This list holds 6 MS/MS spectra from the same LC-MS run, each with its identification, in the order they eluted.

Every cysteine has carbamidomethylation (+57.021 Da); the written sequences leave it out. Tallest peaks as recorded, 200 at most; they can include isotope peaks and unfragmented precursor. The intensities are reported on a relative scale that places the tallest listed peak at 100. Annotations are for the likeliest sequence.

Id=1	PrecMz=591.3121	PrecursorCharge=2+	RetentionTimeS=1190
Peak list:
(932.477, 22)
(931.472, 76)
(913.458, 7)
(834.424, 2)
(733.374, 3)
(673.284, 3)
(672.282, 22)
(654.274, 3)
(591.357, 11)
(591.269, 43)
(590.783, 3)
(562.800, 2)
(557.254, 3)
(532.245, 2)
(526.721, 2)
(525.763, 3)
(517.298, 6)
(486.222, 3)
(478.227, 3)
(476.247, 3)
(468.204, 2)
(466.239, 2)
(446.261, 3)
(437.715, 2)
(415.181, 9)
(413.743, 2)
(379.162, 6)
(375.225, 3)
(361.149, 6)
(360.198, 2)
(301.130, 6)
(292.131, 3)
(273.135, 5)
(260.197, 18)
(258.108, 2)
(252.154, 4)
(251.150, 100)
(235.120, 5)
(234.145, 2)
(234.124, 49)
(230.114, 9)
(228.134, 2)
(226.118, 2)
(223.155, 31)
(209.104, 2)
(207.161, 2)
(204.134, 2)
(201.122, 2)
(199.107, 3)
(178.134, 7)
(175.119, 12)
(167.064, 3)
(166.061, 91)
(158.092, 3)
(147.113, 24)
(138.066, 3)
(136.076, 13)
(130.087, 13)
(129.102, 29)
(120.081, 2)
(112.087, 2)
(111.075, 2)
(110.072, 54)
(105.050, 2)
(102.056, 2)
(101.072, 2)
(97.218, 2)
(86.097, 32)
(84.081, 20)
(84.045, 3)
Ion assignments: y(1) +K = 147.11, y(2) +L = 260.20, y(3) +D = 375.23, y(4) +A = 446.26, y(5) +A = 517.30, y(7) +TD = 733.37, y(8) +T = 834.42, y(9) +P = 931.47, y(9) 2+ = 466.24, b(2) +IH = 251.15, y(1)-H2O = 129.10, y(1)-NH3 = 130.09, y(9)-H2O = 913.46, y(10)-H2O 2+ = 525.76, a(2) = 223.16, int. PT = 199.11, int. HP = 235.12, int. DAA = 258.11, int. PTTD = 415.18, int. PTTDA = 486.22, int. PTTDAA = 557.25, imm K-NH3 = 84.08, imm L/I = 86.10, imm H = 110.07, imm H isotope = 111.08, b(2) isotope = 252.15, y(9) isotope = 932.48
What it could be:
- IHPTTDAADLK (confident, 99%)
Elemental formula: C51H84N14O18
Intensity explained: 58%
Cleavages seen: 8 of 10

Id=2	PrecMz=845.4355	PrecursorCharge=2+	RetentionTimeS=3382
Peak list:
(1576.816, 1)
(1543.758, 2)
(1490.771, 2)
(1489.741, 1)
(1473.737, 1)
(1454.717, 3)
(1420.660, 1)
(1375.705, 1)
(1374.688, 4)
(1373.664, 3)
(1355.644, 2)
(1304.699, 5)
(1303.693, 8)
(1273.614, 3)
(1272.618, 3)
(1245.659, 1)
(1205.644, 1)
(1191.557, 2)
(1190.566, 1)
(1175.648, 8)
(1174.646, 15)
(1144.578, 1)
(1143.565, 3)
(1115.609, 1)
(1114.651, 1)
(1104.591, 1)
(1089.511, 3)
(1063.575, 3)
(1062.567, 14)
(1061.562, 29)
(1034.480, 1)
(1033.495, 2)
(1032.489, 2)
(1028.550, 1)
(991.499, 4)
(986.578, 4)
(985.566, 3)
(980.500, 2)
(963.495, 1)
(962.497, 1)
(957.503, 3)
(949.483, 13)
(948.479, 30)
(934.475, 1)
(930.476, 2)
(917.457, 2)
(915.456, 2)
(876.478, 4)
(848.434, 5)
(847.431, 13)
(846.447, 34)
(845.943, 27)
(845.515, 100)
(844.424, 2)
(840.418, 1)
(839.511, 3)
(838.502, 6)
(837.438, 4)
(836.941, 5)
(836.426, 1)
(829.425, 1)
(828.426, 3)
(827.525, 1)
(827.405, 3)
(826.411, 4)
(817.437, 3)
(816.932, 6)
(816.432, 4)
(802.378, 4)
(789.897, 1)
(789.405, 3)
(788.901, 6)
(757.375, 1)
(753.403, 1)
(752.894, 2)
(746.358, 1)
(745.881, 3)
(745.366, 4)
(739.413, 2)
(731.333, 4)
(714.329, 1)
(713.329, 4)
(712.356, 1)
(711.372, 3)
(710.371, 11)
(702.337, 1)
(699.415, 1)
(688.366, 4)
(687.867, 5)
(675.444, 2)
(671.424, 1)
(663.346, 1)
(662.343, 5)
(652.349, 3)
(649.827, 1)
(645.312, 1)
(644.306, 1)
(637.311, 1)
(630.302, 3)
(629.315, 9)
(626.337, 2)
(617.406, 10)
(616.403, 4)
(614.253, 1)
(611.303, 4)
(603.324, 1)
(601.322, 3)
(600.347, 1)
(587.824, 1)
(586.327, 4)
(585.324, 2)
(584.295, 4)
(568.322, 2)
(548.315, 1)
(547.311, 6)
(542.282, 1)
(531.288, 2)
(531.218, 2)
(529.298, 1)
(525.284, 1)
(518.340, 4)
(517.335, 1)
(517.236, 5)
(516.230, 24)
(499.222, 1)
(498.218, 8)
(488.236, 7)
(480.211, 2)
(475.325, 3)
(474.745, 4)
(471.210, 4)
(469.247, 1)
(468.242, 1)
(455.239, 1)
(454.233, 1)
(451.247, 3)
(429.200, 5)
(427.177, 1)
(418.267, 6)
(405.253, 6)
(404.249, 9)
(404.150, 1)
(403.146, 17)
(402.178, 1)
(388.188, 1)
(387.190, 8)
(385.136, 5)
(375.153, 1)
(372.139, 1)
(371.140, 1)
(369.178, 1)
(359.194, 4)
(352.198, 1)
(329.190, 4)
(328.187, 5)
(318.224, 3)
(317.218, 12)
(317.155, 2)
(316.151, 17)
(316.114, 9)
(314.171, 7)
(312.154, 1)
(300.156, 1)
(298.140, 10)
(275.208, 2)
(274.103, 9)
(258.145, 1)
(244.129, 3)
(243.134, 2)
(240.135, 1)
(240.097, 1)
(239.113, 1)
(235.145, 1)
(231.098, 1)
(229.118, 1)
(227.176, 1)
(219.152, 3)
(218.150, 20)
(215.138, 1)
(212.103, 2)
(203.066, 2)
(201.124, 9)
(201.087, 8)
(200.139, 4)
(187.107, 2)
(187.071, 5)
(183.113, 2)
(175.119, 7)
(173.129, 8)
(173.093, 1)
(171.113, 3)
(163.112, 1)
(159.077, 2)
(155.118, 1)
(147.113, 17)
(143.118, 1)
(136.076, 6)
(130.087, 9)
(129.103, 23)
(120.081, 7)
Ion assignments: y(1) +K = 147.11, y(2) +A = 218.15, y(3) +V = 317.22, y(4) +T = 418.27, y(5) +E = 547.31, y(6) +Y = 710.37, y(7) +H = 847.43, y(8) +T = 948.48, y(8) 2+ = 474.75, y(9) +I = 1061.56, y(9) 2+ = 531.29, y(10) +I = 1174.65, y(10) 2+ = 587.82, y(11) +E = 1303.69, y(11) 2+ = 652.35, y(12) 2+ +A = 687.87, y(13) +D = 1489.74, y(14) 2+ +S = 788.90, b(2) +LS = 201.12, b(3) +D = 316.15, b(4) +A = 387.19, b(5) +E = 516.23, b(6) +I = 629.32, b(9) +ITH = 980.50, b(10) +Y = 1143.57, b(11) +E = 1272.62, b(12) +T = 1373.66, b(14) +VA = 1543.76, y(1)-H2O = 129.10, y(1)-NH3 = 130.09, y(2)-H2O = 200.14, y(5)-H2O = 529.30, y(8)-H2O = 930.48, b(2)-H2O = 183.11, b(3)-H2O = 298.14, b(4)-H2O = 369.18, b(5)-H2O = 498.22, b(6)-H2O = 611.30, b(9)-H2O = 962.50, b(12)-H2O = 1355.64, b(13)-H2O = 1454.72, a(2) = 173.13, a(4) = 359.19, a(5) = 488.24, a(6) = 601.32, prec-H2O 2+ = 836.43, int. VA-CO = 143.12, int. DA-CO = 159.08, int. VA = 171.11, int. AE-CO = 173.09, int. DA = 187.07, int. AE = 201.09, int. SD = 203.07, int. IT = 215.14, int. II = 227.18, int. ET = 231.10, int. TH = 239.11, int. EI = 243.13, int. SDA = 274.10, int. AEI = 314.17, int. DAE = 316.11, int. ITH = 352.20, int. THY = 402.18, int. SDAE = 403.15, int. DAEI = 429.20, int. THYE = 531.22, imm Y = 136.08, y(2) isotope = 219.15, b(3) isotope = 317.16, y(3) isotope = 318.22, int. SDAE isotope = 404.15, b(5)-H2O isotope = 499.22, b(5) isotope = 517.24, y(5) isotope = 548.32, y(12) 2+ isotope = 688.37, y(6) isotope = 711.37, y(14) 2+ isotope = 789.41, y(7) isotope = 848.43, y(8) isotope = 949.48, b(9)-H2O isotope = 963.50, y(9) isotope = 1062.57, y(9) 2nd isotope = 1063.58, b(10) isotope = 1144.58, y(10) isotope = 1175.65, b(11) isotope = 1273.61, y(11) isotope = 1304.70
What it could be:
- LSDAEIITHYETVAK (confident, 99%)
Elemental formula: C75H120N18O26
Intensity explained: 55%
Cleavages seen: 14 of 14
Likely also present: FFRPNPTGDGTTEQFYTVSIKK (3+), giving y(2) = 275.21, b(3) = 451.25, y(4) = 475.33, b(5) = 662.34, y(6) = 675.44, y(7) = 838.50, y(8) = 985.57, b(9) = 1032.49, b(10) = 1089.51, b(11) = 1190.57

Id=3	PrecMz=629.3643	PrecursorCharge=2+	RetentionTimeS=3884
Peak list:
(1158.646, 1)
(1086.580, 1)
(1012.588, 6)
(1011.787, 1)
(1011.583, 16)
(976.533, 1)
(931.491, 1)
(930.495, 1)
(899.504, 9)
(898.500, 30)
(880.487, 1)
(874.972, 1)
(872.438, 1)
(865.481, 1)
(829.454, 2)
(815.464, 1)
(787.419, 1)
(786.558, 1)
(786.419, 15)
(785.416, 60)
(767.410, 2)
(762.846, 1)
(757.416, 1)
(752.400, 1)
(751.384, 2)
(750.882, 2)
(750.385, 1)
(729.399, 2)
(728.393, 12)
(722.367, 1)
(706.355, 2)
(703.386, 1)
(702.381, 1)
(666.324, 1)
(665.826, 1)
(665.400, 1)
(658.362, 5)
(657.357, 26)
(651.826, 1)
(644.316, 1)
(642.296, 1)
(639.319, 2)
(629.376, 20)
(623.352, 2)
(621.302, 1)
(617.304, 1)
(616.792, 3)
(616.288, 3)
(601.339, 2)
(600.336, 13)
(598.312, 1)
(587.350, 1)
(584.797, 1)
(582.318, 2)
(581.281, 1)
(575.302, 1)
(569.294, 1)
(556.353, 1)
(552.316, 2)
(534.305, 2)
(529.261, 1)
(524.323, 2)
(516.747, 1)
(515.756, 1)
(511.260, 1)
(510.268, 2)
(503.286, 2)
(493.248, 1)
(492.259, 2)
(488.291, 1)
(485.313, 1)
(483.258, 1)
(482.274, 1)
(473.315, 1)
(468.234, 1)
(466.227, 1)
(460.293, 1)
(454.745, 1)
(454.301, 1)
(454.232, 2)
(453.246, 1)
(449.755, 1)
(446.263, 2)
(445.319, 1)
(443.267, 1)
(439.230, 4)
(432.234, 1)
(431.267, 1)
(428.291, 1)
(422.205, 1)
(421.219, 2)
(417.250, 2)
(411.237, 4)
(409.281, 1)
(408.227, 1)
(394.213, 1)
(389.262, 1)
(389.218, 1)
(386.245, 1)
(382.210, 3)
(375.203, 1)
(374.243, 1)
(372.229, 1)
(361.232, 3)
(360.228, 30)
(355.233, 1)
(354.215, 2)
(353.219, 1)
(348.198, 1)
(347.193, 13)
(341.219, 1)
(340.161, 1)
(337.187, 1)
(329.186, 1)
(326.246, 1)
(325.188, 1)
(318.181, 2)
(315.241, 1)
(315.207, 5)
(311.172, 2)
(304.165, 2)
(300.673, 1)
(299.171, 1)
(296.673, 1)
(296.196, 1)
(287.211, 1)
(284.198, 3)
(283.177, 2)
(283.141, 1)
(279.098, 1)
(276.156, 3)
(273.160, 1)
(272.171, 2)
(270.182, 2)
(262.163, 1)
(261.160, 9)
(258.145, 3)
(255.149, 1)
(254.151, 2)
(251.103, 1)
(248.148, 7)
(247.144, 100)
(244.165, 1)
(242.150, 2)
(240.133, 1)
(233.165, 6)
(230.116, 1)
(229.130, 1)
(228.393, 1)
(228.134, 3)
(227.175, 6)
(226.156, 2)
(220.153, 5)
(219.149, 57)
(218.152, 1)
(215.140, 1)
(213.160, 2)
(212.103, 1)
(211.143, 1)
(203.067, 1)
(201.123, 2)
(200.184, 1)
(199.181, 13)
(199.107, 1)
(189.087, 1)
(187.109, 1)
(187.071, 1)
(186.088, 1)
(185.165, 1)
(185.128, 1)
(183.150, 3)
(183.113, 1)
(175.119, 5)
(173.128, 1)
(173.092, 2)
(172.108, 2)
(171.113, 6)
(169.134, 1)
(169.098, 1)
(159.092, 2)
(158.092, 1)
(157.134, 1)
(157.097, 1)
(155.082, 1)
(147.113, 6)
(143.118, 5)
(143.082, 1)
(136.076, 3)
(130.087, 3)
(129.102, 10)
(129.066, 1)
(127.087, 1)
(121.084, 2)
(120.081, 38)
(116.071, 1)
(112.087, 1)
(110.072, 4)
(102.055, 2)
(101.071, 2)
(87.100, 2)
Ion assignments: y(1) +K = 147.11, y(2) +E = 276.16, y(3) +A = 347.19, y(4) +V = 446.26, y(5) +G = 503.29, y(6) +P = 600.34, y(6) 2+ = 300.67, y(7) +G = 657.36, y(7) 2+ = 329.19, y(8) +A = 728.39, y(9) +G = 785.42, y(10) +L = 898.50, y(10) 2+ = 449.76, y(11) +L = 1011.58, y(12) +F = 1158.65, b(2) +VF = 247.14, b(3) +L = 360.23, b(4) +L = 473.32, y(1)-H2O = 129.10, y(1)-NH3 = 130.09, y(2)-H2O = 258.15, y(9)-H2O = 767.41, y(10)-H2O = 880.49, b(2)-H2O = 229.13, a(2) = 219.15, a(4) = 445.32, int. GA-CO = 101.07, int. GP-CO = 127.09, int. GA = 129.07, int. LG-CO = 143.12, int. GP = 155.08, int. GV = 157.10, int. LG = 171.11, int. GAG = 186.09, int. LL-CO = 199.18, int. GPG = 212.10, int. LL = 227.18, int. GVA = 228.13, int. FL-CO = 233.17, int. LGA = 242.15, int. PGV = 254.15, int. FL = 261.16, int. GAGP = 283.14, int. LLG = 284.20, int. LGAG = 299.17, int. GPGV = 311.17, int. PGVA = 325.19, int. LLGA = 355.23, int. FLL = 374.24, int. FLLG = 431.27, int. PGVAE = 454.23, imm E = 102.06, imm F = 120.08, imm F isotope = 121.08, int. LL-CO isotope = 200.18, a(2) isotope = 220.15, b(2) isotope = 248.15, int. FL isotope = 262.16, y(3) isotope = 348.20, b(3) isotope = 361.23, y(6) isotope = 601.34, y(7) isotope = 658.36, y(8) isotope = 729.40, y(9) isotope = 786.42, y(9) 2nd isotope = 787.42, y(10) isotope = 899.50, y(11) isotope = 1012.59
What it could be:
- VFLLGAGPGVAEK (confident, 99%)
Elemental formula: C59H96N14O16
Intensity explained: 77%
Cleavages seen: 12 of 12

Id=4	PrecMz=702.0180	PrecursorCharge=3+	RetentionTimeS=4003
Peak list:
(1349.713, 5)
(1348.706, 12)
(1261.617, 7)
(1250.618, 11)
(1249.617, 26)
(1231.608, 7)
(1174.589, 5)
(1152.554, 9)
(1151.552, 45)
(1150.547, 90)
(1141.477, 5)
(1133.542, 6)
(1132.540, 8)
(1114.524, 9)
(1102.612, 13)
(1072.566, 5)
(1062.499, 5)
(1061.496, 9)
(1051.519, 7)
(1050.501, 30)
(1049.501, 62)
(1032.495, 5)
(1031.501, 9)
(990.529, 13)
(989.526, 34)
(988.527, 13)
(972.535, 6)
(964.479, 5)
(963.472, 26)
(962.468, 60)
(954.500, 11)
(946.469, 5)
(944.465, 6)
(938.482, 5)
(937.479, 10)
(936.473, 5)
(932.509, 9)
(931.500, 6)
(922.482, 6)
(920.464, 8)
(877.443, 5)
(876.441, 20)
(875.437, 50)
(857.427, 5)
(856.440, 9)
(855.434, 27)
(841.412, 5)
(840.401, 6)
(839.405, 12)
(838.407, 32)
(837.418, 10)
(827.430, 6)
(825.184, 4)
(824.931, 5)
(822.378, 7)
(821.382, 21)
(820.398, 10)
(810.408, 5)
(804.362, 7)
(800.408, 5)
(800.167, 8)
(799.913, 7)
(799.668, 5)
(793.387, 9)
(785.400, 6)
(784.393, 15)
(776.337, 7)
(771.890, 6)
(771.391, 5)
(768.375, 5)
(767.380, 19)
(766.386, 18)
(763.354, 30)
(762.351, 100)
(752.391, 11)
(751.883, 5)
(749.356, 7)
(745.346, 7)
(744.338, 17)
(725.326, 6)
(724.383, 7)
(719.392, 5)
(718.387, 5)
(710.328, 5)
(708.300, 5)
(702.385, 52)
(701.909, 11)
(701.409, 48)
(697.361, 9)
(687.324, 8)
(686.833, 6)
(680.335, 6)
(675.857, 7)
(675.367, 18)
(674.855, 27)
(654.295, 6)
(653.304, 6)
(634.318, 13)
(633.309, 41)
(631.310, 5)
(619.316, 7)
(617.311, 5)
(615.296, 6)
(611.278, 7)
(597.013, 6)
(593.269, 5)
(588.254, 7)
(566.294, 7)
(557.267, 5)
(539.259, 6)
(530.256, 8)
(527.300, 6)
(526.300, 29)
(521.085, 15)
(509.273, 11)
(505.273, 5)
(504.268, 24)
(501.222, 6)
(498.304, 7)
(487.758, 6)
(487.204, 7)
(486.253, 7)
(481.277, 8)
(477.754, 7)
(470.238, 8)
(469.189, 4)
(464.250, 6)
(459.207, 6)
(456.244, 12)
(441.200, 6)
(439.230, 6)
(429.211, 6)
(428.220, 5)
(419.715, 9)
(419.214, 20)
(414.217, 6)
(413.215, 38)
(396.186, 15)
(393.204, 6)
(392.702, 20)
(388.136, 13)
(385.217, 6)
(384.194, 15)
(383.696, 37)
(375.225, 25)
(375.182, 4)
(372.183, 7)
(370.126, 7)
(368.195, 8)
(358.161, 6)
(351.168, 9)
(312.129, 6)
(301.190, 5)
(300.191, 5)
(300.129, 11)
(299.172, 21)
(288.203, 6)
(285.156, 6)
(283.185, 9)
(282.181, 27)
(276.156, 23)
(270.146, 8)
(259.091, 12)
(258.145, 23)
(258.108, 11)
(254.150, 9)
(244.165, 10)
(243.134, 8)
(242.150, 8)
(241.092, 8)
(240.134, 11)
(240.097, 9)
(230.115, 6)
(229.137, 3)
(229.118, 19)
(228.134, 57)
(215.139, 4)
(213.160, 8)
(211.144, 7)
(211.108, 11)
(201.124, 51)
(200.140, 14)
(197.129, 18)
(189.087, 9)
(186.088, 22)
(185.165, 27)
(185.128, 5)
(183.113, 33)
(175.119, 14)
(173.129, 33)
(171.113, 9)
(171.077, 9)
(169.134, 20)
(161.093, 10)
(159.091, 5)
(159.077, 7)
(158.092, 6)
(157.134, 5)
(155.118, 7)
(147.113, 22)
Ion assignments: y(1) +K = 147.11, y(2) +E = 276.16, y(3) +V = 375.23, y(4) +E = 504.27, y(5) +E = 633.31, y(6) +E = 762.35, y(7) +I = 875.44, y(8) +S = 962.47, y(9) +S = 1049.50, y(10) +T = 1150.55, y(11) +V = 1249.62, b(2) +IN = 228.13, b(3) +A = 299.17, b(4) +N = 413.22, b(5) +I = 526.30, b(7) +GN = 697.36, b(8) +S = 784.39, b(9) +A = 855.43, b(10) +V = 954.50, y(2)-H2O = 258.15, y(4)-H2O = 486.25, y(5)-H2O = 615.30, y(6)-H2O = 744.34, y(7)-H2O = 857.43, y(8)-H2O = 944.47, y(10)-H2O = 1132.54, y(11)-H2O = 1231.61, b(2)-NH3 = 211.11, b(4)-NH3 = 396.19, b(5)-NH3 = 509.27, b(6)-NH3 = 566.29, b(7)-NH3 = 680.34, b(8)-H2O = 766.39, b(9)-H2O = 837.42, b(9)-NH3 = 838.41, b(10)-NH3 = 937.48, a(2) = 200.14, a(4) = 385.22, a(5) = 498.30, int. NA-CO = 158.09, int. SA = 159.08, int. TS-CO = 161.09, int. TS-H2O = 171.08, int. IG = 171.11, int. VT-CO = 173.13, int. VT-H2O = 183.11, int. NA = 186.09, int. TS = 189.09, int. VT = 201.12, int. IE-CO = 215.14, int. EV = 229.12, int. IE = 243.13, int. EE = 259.09, int. NIG = 285.16, int. NAN = 300.13, int. EEV = 358.16, int. EEE-H2O = 370.13, int. EEE = 388.14, int. SIEE = 459.21, int. EEEV = 487.20, int. IEEE = 501.22, b(2) isotope = 229.14, b(4) isotope = 414.22, y(4) isotope = 505.27, b(5) isotope = 527.30, y(5) isotope = 634.32, y(6)-H2O isotope = 745.35, y(6) isotope = 763.35, b(8) isotope = 785.40, b(9)-NH3 isotope = 839.41, b(9)-NH3 2nd isotope = 840.40, b(9) isotope = 856.44, y(7) isotope = 876.44, y(7) 2nd isotope = 877.44, b(10)-NH3 isotope = 938.48, y(8) isotope = 963.47, y(8) 2nd isotope = 964.48, y(9) isotope = 1050.50, y(10)-H2O isotope = 1133.54, y(10) isotope = 1151.55, y(10) 2nd isotope = 1152.55, y(11) isotope = 1250.62
What it could be:
- INANIGNSAVTSSIEEEVEK (confident, 99%)
Elemental formula: C87H146N24O36
Intensity explained: 57%
Cleavages seen: 17 of 19

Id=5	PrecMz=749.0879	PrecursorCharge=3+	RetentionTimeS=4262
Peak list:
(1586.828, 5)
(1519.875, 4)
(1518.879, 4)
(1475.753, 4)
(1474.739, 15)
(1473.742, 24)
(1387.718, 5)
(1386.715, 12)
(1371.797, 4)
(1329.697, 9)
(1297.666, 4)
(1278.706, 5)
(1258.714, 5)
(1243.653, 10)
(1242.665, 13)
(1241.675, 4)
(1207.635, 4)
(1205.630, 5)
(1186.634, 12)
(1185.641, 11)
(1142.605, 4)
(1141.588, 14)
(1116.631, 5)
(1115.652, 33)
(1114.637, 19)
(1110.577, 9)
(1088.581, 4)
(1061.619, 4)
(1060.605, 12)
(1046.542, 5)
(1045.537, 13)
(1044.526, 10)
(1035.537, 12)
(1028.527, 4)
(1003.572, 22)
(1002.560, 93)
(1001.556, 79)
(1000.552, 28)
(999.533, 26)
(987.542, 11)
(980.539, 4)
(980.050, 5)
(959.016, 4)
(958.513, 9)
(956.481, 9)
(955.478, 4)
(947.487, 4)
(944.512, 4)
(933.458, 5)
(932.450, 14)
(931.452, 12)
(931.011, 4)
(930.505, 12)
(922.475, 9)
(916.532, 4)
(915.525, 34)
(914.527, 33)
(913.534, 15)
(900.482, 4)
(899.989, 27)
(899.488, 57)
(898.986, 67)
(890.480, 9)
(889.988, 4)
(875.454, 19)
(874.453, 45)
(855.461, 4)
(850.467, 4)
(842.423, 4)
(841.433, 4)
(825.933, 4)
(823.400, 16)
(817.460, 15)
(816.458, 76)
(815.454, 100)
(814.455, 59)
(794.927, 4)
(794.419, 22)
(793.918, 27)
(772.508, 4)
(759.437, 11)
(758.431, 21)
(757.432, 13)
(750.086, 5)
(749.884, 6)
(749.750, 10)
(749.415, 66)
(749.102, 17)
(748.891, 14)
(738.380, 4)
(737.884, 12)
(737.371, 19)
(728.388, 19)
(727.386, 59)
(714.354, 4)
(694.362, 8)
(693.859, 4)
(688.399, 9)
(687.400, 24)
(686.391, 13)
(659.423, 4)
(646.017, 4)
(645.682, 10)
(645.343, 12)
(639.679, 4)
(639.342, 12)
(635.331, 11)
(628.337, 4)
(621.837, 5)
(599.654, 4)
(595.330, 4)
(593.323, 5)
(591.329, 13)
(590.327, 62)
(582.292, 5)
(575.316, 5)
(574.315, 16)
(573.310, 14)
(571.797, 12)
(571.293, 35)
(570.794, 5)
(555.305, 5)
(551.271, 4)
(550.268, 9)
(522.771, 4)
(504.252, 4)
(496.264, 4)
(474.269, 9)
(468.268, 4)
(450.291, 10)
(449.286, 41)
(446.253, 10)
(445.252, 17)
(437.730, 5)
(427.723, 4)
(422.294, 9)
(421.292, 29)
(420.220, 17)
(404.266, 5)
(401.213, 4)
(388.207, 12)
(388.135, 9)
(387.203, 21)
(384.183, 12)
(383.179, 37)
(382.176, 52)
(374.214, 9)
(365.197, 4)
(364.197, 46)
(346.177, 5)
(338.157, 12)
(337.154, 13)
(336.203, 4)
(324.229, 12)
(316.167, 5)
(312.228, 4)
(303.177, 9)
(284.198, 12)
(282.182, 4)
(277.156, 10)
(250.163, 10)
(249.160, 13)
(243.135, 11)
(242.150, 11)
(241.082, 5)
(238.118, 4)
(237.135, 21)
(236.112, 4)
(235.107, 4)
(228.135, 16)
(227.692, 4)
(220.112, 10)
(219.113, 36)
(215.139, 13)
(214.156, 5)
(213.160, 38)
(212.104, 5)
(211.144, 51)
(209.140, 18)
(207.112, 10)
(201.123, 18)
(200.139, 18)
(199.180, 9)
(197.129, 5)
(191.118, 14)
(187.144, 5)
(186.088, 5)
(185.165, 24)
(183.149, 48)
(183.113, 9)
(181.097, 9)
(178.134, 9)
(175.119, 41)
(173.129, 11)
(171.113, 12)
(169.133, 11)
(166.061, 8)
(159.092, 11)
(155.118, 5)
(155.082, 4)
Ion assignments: y(1) +R = 175.12, y(4) +SSA = 420.22, y(6) +GL = 590.33, y(7) +H = 727.39, y(7) 2+ = 364.20, y(8) +F = 874.45, y(8) 2+ = 437.73, y(9) +L = 987.54, y(10) +T = 1088.58, y(11) +P = 1185.64, y(11) 2+ = 593.32, y(12) +G = 1242.67, y(12) 2+ = 621.84, y(13) +S = 1329.70, y(14) +G = 1386.72, y(14) 2+ = 693.86, y(15) +S = 1473.74, y(15) 2+ = 737.37, y(16) +I = 1586.83, y(16) 2+ = 793.92, y(17) 2+ +I = 850.47, y(18) 2+ +P = 898.99, y(19) 3+ +H = 645.34, b(2) +IV = 213.16, b(3) +V = 312.23, b(4) +H = 449.29, b(6) +PI = 659.42, b(7) +I = 772.51, b(11) = 1060.61, b(13) +PT = 1258.71, b(14) +L = 1371.80, b(15) +F = 1518.88, b(20) 2+ = 1000.55, y(18)-H2O 2+ = 889.99, y(18)-NH3 2+ = 890.48, y(19)-H2O 2+ = 958.51, a(2) = 185.17, a(4) = 421.29, int. PII = 324.23, int. VVH = 336.20, a(4) isotope = 422.29, b(4) isotope = 450.29, y(6) isotope = 591.33, y(19) 3+ isotope = 645.68, y(19) 3+ 2nd isotope = 646.02, y(7) isotope = 728.39, y(16) 2+ isotope = 794.42, y(16) 2+ 2nd isotope = 794.93, y(8) isotope = 875.45, y(18) 2+ isotope = 899.49, y(18) 2+ 2nd isotope = 899.99, y(19)-H2O 2+ isotope = 959.02, y(14) isotope = 1387.72, y(15) isotope = 1474.74, y(15) 2nd isotope = 1475.75, b(15) isotope = 1519.88
What it could be:
- IVVHPIISGSGPTLFHGLSSAR (confident, 99%)
Elemental formula: C102H165N29O28
Intensity explained: 33%
Cleavages seen: 18 of 21

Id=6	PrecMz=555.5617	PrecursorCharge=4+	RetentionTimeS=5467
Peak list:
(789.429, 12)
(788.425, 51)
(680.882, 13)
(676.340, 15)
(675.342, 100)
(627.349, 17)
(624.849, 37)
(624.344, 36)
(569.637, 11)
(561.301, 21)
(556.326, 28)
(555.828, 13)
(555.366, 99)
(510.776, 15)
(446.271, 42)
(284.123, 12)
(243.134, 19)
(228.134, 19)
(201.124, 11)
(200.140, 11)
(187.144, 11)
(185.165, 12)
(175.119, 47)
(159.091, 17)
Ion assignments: y(1) +R = 175.12, y(4) +TLG = 446.27, y(5) +D = 561.30, y(6) +N = 675.34, y(7) +I = 788.43, b(9) 2+ = 510.78, b(11) 2+ +IN = 624.34, b(12) 2+ +I = 680.88, int. IN-CO = 200.14, int. IN = 228.13, b(11) 2+ isotope = 624.85, y(6) isotope = 676.34, y(7) isotope = 789.43
What it could be:
- YKGKPFAEVINIAINDTLGR (fairly confident, 90%)
Elemental formula: C101H163N27O29
Intensity explained: 63%
Cleavages seen: 8 of 19

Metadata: The sample comes from Myxococcus xanthus DK 1622. Recorded for this sample: strain: DK1622 derivative. Enzymatic digestion was performed using trypsin. The experiment used Q Exactive as its mass spectrometer.